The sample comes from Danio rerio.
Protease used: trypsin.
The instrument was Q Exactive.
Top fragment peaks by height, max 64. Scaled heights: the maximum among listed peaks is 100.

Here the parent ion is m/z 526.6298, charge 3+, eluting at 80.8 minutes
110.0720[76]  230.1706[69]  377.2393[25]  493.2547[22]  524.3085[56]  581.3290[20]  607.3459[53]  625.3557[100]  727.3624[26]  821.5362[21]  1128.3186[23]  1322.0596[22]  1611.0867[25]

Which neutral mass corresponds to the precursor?
Neutral mass = 3 × (m/z − 1.00728) = 1576.868 Da.

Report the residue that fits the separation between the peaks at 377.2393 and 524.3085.
Gap of 147.0692 observed, consistent with residue mass 147.0684 for phenylalanine (F).

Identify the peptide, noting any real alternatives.
[TMT6plex]-FFTIIPHNFGR
Match probability: 99%

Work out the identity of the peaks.
625.3557 b3; 110.0720 imm. H; 230.1706 whole tag; 524.3085 b2; 607.3459 b3-H2O; 727.3624 y6; 377.2393 b1; 493.2547 y4

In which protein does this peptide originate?
Poly [ADP-ribose] polymerase (parp3, Q7ZVB0), residues 256 to 266.

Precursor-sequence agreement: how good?
Calculated m/z: 526.6312; error: -2.6 ppm.